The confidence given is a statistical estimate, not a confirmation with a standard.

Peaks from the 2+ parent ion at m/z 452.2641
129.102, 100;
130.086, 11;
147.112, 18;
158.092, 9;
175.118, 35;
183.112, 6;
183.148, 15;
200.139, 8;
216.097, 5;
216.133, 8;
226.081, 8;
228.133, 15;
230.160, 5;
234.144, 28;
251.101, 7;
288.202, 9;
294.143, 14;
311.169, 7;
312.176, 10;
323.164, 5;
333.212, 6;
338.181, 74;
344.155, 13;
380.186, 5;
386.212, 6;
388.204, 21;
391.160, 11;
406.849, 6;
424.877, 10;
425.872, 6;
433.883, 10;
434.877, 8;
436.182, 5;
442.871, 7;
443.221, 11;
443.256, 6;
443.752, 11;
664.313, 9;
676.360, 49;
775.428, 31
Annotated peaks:
ion	m/z
y1 +K	147.112
y2 +S	234.144
y3 +V	333.212
y6 +SQQ	676.360
y7 +V	775.428
b4	443.256
y1-H2O	129.102
y1-NH3	130.086
y2-H2O	216.133
p-NH3^2+	443.752
int. SQQ	344.155
int. VSQQ	443.221
Ranking:
- KVSQQVSK: about even
- KVTNQVSK: about even
Another sequence also explains some of the peaks.

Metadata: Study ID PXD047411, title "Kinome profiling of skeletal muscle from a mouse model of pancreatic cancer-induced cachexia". Source species: Mus musculus. Sample conditions: strain: C57BL/6J; material: quadriceps muscle; extract: multiplexed kinase inhibitor bead enrichment. Protease for the digest: trypsin. Setup: Q Exactive HF, HCD.